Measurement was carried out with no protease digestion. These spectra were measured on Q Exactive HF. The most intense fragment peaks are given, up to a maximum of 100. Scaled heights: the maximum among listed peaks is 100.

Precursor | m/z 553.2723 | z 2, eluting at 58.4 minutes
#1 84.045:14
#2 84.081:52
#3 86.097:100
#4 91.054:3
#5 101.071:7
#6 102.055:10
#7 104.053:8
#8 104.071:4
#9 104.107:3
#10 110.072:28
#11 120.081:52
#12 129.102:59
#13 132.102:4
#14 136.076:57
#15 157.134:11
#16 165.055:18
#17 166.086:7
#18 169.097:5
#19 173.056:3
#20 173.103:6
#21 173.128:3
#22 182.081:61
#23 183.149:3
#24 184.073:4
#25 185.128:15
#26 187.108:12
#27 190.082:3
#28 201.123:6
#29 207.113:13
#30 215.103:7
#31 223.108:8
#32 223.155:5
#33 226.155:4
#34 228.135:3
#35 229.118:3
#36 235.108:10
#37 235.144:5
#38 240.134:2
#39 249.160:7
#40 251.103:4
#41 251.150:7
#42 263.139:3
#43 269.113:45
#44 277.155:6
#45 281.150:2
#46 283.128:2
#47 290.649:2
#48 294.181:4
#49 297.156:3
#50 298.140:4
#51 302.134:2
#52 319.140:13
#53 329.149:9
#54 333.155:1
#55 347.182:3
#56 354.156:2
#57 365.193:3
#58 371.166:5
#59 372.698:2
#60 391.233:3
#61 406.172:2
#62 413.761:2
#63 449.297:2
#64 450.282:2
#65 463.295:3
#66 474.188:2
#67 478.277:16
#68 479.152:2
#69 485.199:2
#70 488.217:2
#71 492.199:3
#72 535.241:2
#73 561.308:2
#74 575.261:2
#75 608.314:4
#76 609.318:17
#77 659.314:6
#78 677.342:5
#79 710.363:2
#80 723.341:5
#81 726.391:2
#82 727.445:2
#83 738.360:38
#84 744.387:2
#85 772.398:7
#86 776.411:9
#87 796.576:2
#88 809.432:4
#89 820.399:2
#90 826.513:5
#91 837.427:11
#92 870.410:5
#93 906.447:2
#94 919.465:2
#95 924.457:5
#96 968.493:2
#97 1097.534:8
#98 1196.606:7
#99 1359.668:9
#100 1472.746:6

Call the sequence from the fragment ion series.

The precursor at m/z 553.2723 with charge 2+ has a neutral mass of 1104.530 Da.

b series, read from the N-terminus, starting from a proton (1.007):
b2 251.150: +250.143 = a gap, perhaps H + L/I
b3 365.193: +114.043 = N
b4 478.277: +113.084 = L/I
b5 609.318: +131.041 = M
b6 738.360: +129.042 = E
b7 837.427: +99.067 = V
b8 924.457: +87.030 = S
Gap between the last b ion and the whole peptide (MH+, less water): 163.07 = Y

From these steps alone: [250.143]NLMEVSY. L = Leu or Ile.

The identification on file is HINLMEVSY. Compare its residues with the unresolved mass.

HI weighs 250.143, for the gap of 250.143.
The peptide's calculated mass is 1104.527 Da.

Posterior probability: 0.99
Fragment ions: 84.045 = imm. E-H2O | 86.097 = imm. L/I | 102.055 = imm. E | 104.053 = imm. M | 110.072 = imm. H | 136.076 = imm. Y | 169.097 = int VS-H2O | 182.081 = y1 | 187.108 = int VS | 201.123 = int EV-CO | 223.155 = a2 | 228.135 = int IN | 229.118 = int EV | 251.103 = y2-H2O | 251.150 = b2 | 269.113 = y2 | 347.182 = b3-H2O | 365.193 = b3 | 450.282 = a4 | 478.277 = b4 | 488.217 = int NLME | 609.318 = b5 | 710.363 = a6 | 723.341 = y6-H2O | 738.360 = b6 | 809.432 = a7 | 820.399 = b7-NH3 | 837.427 = b7 | 906.447 = b8-H2O | 924.457 = b8
Probably mixed in: LALYVENQFREFK/3 at m/z 552.96, with 185.128 = b2 | 294.181 = y2 | 726.391 = y5 | 968.493 = y7 | 1097.534 = y8 | 1196.606 = y9 | 1359.668 = y10 | 1472.746 = y11